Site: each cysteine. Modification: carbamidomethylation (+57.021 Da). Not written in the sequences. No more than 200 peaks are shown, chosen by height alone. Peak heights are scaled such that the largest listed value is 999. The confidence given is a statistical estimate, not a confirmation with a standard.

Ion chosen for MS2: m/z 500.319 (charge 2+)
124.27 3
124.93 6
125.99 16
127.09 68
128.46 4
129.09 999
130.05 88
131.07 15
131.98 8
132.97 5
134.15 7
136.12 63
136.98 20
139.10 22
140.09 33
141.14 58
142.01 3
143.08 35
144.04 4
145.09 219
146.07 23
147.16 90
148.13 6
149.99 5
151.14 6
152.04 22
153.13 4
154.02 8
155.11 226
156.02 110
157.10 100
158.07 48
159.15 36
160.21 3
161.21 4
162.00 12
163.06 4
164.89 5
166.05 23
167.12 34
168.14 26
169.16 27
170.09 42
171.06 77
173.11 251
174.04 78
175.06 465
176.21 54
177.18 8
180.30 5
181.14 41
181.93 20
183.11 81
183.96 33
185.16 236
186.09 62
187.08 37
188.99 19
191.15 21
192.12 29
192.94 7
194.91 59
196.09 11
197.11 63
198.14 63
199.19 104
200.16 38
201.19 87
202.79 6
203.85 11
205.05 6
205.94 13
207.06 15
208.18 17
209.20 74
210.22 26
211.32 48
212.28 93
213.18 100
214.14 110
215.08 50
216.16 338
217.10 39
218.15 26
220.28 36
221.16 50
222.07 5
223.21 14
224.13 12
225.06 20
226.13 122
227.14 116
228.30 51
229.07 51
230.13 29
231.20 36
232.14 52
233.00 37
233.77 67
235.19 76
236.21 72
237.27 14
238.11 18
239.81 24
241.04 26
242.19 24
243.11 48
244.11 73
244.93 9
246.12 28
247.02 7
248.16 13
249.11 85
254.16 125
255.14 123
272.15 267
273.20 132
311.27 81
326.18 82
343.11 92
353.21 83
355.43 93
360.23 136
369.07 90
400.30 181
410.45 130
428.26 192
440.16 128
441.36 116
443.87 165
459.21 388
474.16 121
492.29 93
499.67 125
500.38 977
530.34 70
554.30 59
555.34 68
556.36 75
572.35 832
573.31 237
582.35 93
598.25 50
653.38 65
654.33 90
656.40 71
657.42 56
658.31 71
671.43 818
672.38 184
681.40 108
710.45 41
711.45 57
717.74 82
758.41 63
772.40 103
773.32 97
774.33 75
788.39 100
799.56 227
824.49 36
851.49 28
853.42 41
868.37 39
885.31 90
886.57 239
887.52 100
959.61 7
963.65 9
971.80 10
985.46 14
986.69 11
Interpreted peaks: 175.06 y1, 360.23 y3, 459.21 y4, 572.35 y5, 671.43 y6, 799.56 y7, 886.57 y8, 443.87 y8^2, 201.19 b2, 428.26 b4, 711.45 b7, 272.15 y2-NH3, 555.34 y5-NH3, 183.11 b2-H2O, 311.27 b3-H2O, 173.11 a2, 400.30 y7^2 or a4, 573.31 y5 isotope, 672.38 y6 isotope, 887.52 y8 isotope
Leading candidate: ISKVLVANR (confidence 99%)
Elemental formula: C44H82N14O12
Calculated mass: 998.6237 Da
Share of listed intensity explained: 34%
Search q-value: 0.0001

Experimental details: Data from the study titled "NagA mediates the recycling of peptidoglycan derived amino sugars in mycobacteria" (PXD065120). Sample origin: Mycolicibacterium smegmatis. Sample conditions: material: whole cells; medium: Middlebrook 7H9; time: mid-exponential phase (OD600 0.8); genotype: wild type. Proteolysis was carried out with trypsin. For these measurements the instrument was Orbitrap Fusion. Fragment masses are of low resolution, good to about 0.5 m/z.